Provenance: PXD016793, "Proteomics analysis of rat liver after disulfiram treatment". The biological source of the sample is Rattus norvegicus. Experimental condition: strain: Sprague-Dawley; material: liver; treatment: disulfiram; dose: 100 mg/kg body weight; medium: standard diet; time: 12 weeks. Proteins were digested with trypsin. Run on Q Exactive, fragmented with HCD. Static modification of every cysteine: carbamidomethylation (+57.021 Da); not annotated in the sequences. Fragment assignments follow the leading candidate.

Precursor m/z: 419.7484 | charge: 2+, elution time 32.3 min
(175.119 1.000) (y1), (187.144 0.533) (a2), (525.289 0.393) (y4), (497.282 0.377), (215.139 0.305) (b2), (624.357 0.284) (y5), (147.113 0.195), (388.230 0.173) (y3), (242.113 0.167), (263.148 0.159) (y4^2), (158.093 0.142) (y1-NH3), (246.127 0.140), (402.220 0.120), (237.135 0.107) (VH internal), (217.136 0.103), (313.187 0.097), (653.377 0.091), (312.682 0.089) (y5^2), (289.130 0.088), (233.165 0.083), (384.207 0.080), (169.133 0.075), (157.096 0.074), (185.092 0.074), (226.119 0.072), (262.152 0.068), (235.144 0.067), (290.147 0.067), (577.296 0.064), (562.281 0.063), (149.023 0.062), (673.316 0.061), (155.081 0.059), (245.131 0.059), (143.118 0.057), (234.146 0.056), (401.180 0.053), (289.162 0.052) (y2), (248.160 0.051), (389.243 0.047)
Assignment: TLVHVNR
Conf.: secure, 99%
Mods: none
Monoisotopic mass: 837.4821 Da
Precursor mass error: +0.2 ppm
Share of listed intensity explained: 55%
Cleavages seen: 5 of 6
Order taken from the database: T1-L2